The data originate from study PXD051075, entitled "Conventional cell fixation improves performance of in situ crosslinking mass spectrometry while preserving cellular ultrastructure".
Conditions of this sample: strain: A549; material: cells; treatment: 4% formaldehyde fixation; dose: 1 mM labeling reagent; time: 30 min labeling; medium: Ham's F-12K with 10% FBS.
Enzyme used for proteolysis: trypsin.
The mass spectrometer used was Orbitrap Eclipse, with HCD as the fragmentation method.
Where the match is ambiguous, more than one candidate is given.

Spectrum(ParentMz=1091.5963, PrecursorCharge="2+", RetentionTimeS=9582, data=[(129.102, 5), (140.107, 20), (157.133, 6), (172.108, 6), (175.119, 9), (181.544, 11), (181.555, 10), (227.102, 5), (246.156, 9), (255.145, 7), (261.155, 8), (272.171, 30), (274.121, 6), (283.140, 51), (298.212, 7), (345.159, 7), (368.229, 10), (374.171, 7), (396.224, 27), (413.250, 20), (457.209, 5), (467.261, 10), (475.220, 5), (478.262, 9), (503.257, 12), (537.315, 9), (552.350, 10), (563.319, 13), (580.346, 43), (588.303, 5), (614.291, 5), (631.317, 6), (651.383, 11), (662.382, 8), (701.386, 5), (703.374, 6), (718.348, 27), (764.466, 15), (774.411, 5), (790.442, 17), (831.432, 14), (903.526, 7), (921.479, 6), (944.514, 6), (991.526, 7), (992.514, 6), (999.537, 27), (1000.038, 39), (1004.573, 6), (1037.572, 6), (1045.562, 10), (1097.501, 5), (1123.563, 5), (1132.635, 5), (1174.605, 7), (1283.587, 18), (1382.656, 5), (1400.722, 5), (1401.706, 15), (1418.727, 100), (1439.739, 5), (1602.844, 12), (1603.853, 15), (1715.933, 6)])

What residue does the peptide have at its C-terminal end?
Lysine (K)

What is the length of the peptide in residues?
Peptide length = 20 residues.

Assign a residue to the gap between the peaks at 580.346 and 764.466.
The peaks are 184.120 apart, matching lysine (K) with propionylation with residue mass 184.121.

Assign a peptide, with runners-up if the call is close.
1. ALPGQLK(prop)PFETLLSQNQGGK, probable, 90%

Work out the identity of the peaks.
ion	m/z
y3	261.16
y5	503.26
y6	631.32
y7	718.35
y8	831.43
y9	944.51
y10	1045.56
y11	1174.61
y13	1418.73
y14	1602.84
y15	1715.93
y18^2	999.54
b5	467.26
b6	580.35
b7	764.47
y1-18	129.10
y6-17	614.29
y13-18	1400.72
y13-17	1401.71
b6-17	563.32
a2	157.13
a6	552.35
int PGQ	283.14
int LK(prop)	298.21
int PFE	374.17
int LPGQ	396.22
int PFET	475.22
int PFETL	588.30
int PFETLL	701.39
y18^2 iso1	1000.04
y14 iso1	1603.85

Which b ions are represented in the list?
b5, b6 and b7.

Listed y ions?
y3, y5, y6, y7, y8, y9, y10, y11, y13, y14, y15 and y18.

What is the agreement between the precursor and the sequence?
Computed m/z 1091.5970, giving -0.6 ppm error.

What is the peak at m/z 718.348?
m/z 718.348 corresponds to y7, i.e. the last 7 residues (SQNQGGK), charge 1+.